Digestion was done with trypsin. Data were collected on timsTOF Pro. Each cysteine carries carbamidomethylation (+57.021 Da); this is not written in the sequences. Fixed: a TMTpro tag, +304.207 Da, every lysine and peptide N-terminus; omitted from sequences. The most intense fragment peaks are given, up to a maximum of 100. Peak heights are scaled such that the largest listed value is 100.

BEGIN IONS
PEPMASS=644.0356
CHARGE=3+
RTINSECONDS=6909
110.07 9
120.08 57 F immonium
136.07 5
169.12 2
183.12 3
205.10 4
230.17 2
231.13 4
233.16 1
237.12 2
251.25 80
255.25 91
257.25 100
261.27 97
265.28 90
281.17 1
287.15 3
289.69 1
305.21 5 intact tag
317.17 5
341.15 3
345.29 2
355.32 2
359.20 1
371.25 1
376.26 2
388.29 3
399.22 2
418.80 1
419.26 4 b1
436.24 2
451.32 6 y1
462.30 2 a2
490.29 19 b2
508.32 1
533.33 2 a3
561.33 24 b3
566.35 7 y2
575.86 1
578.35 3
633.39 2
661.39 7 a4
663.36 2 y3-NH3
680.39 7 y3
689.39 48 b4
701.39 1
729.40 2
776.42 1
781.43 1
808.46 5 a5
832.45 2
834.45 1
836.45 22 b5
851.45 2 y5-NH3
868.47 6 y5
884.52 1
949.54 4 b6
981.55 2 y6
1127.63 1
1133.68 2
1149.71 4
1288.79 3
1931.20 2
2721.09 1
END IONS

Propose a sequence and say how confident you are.
* NAAQFLLSTNDK (0.99)

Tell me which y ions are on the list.
y1, y2, y3, y5 and y6.